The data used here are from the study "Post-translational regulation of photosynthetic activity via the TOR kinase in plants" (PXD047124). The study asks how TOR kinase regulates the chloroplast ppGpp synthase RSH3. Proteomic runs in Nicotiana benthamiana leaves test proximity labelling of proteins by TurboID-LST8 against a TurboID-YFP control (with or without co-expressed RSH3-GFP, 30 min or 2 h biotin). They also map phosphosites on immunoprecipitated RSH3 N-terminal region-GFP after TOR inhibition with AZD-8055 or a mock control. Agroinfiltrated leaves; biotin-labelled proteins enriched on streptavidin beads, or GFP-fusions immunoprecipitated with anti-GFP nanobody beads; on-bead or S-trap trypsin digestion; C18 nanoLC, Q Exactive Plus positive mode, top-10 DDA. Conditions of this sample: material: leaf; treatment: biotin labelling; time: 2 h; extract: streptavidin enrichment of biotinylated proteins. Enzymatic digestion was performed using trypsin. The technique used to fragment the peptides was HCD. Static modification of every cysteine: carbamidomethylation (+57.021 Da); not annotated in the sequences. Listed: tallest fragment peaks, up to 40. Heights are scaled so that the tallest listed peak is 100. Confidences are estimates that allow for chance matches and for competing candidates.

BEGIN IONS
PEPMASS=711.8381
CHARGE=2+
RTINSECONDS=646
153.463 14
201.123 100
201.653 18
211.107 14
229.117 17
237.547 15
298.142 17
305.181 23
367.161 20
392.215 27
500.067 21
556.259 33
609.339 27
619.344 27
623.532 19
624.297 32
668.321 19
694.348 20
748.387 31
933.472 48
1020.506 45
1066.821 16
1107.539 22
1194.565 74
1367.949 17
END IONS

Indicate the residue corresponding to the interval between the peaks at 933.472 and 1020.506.
Gap 87.034: serine (S), residue mass 87.032.

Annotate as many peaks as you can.
305.181  y3
392.215  y4
619.344  y6
748.387  y7
933.472  y9
1020.506  y10
1107.539  y11
1194.565  y12
229.117  b2
211.107  b2-H2O
298.142  b3-H2O
201.123  a2

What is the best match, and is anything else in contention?
EVSSSGQEVQSSAK 99%

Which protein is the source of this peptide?
Keratin, type I cytoskeletal 9 (KRT9, P35527, Homo sapiens), residues 355 to 368.